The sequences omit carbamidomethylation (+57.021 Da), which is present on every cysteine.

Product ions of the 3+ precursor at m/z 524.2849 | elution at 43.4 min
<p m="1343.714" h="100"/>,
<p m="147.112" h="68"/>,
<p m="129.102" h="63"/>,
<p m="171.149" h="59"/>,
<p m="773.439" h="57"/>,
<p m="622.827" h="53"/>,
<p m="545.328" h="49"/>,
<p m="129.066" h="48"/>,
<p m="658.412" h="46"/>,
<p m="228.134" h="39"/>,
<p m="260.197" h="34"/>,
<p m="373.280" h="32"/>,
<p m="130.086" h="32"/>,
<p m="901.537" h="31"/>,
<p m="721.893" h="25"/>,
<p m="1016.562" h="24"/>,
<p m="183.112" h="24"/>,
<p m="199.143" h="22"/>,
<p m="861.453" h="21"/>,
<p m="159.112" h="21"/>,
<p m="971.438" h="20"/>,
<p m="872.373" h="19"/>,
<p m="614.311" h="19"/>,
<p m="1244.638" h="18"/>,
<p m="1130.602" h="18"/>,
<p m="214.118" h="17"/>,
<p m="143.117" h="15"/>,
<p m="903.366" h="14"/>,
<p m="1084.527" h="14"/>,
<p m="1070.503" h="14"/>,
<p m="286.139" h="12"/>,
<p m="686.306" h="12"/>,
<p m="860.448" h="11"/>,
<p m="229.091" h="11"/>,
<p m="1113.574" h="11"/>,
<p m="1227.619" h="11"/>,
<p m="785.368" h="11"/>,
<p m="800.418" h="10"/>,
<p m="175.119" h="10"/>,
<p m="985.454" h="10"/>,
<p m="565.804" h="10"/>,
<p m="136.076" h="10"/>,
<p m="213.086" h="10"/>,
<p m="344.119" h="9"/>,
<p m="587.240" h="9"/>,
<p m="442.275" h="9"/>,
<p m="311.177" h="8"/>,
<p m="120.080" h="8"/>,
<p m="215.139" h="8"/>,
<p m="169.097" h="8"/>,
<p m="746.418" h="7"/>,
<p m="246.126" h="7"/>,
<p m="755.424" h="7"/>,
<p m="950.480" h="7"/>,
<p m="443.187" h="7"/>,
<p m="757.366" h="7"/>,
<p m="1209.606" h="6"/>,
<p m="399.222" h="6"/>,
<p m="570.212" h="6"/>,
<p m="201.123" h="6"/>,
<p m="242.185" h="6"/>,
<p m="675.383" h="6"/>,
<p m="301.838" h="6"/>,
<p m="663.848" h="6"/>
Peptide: GAVVNNDKDIGDLLK
Probability: 0.99
Not ruled out: none
Chemical formula: C67H115N19O24
Monoisotopic mass: 1569.8362 Da
Explained intensity: 73%
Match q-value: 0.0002
Source protein: Alpha-1,4 glucan phosphorylase (SMACR_09126, A0A8S8ZGG3)
Position in protein: 682-696
Precursor neutral mass: 1569.833 Da
Interpreted peaks: 129.066: b(2) | 129.102: y(1)-H2O | 130.086: y(1)-NH3 | 147.112: y(1) | 171.149: int(VV-CO) | 199.143: int(VV) | 214.118: int(VN) | 228.134: b(3) | 229.091: int(NN) | 242.185: y(2)-H2O | 260.197: y(2) | 286.139: int(DIG) | 344.119: int(NND) | 373.280: y(3) | 399.222: int(IGDL) | 443.187: int(VNND) | 545.328: y(5) | 565.804: y(10)++ | 614.311: y(11)-NH3++ | 622.827: y(11)++ | 658.412: y(6) | 663.848: y(12)-NH3++ | 721.893: y(13)++ | 755.424: y(7)-H2O | 773.439: y(7) | 901.537: y(8) | 1016.562: y(9) | 1113.574: y(10)-NH3 | 1130.602: y(10) | 1227.619: y(11)-NH3 | 1244.638: y(11) | 1343.714: y(12)

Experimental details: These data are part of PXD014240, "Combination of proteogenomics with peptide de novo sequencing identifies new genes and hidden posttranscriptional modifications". The sample was taken from Sordaria macrospora. The sample: strain: R19027 (wild type); genotype: wild type; genome: PRJNA391581; material: mycelium; time: 7 days; medium: BMM liquid medium; method: trypsin digestion, pH 8. The peptides result from digestion with trypsin.